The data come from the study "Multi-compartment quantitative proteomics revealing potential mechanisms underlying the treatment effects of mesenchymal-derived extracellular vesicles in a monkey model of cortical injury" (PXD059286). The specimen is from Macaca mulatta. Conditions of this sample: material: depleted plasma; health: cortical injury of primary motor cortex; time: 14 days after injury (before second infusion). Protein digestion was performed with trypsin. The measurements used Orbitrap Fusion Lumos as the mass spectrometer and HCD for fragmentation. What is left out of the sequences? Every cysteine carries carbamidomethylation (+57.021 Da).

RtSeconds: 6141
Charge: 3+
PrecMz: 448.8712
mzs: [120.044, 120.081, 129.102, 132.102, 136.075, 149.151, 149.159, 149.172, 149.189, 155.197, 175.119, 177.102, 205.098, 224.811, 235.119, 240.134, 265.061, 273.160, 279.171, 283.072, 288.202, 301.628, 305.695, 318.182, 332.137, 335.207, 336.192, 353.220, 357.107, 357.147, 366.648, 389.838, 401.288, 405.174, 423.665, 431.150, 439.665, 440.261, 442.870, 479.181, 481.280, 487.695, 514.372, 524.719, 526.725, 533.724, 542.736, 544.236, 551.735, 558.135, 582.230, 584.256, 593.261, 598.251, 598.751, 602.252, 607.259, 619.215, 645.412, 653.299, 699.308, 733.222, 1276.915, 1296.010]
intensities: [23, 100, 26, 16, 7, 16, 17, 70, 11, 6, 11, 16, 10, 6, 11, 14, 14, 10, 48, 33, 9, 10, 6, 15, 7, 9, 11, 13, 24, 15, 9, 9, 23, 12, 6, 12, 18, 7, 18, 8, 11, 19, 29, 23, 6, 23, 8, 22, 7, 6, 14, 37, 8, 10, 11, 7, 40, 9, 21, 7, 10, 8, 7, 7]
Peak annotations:
132.102 → y1
279.171 → y2
336.192 → y3
602.252 → y5
533.724 → b9 2+
607.259 → b10 2+
318.182 → y3-H2O
240.134 → b2-H2O
353.220 → b3-H2O
481.280 → b4-H2O
439.665 → b7-H2O 2+
524.719 → b9-H2O 2+
598.251 → b10-H2O 2+
598.751 → b10-NH3 2+
442.870 → parent-H2O 3+
120.081 → imm. F
Rank 1: EKLQDEDLGFL + a calcium ion in place of two protons (+37.947 Da) (site open)
Reliability: 0.40